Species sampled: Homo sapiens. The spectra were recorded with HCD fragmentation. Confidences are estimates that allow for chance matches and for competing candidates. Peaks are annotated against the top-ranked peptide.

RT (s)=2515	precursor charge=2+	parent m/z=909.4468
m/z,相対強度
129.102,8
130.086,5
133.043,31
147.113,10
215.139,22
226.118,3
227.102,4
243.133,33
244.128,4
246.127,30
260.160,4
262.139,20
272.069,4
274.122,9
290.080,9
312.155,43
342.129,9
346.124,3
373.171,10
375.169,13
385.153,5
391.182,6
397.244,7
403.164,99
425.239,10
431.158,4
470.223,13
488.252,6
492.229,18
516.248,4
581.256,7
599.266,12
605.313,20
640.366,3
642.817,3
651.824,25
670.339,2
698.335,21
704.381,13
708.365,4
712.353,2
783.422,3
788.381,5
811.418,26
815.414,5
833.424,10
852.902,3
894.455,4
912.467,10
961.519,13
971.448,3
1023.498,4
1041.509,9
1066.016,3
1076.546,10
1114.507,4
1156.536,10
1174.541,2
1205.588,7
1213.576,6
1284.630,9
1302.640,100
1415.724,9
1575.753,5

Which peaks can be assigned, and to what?
y1 = 147.113; y2 = 262.139; y3 = 391.182; y4 = 492.229; y5 = 605.313; y6 = 704.381; y7 = 833.424; y8 = 961.519; y9 = 1076.546; y10 = 1205.588; y11 = 1302.640; y11(2+) = 651.824; y12 = 1415.724; y12(2+) = 708.365; y13 = 1575.753; y13(2+) = 788.381; y14(2+) = 852.902; b2 = 243.133; b3 = 403.164; b4 = 516.248; b9 = 1114.507; b10 = 1213.576; y1-H2O = 129.102; y1-NH3 = 130.086; y2-H2O = 244.128; y3-H2O = 373.171; y7-H2O = 815.414; y11-H2O = 1284.630; y11-H2O(2+) = 642.817; b3-H2O = 385.153; a2 = 215.139; a3 = 375.169; a4 = 488.252; int. PE = 227.102; int. C(+57.02)L-CO = 246.127; int. EC(+57.02)-H2O = 272.069; int. C(+57.02)L = 274.122; int. EC(+57.02) = 290.080; int. PED = 342.129; int. TED = 346.124; int. PEDK = 470.223; int. PEDKE = 599.266; int. PEDKEV = 698.335; Imm-C(cam) = 133.043

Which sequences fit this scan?
LEC(+57.02)LPEDKEVLTEDK 99%

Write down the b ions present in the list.
b2, b3, b4, b9 and b10.

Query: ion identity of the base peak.
mz=1302.640; ion=y11; description=the last 11 residues (PEDKEVLTEDK), charge 1+

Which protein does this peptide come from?
Ubiquitin-like modifier-activating enzyme 1 (UBA1, P22314), residues 429 to 443.

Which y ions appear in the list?
y1, y2, y3, y4, y5, y6, y7, y8, y9, y10, y11, y12, y13 and y14.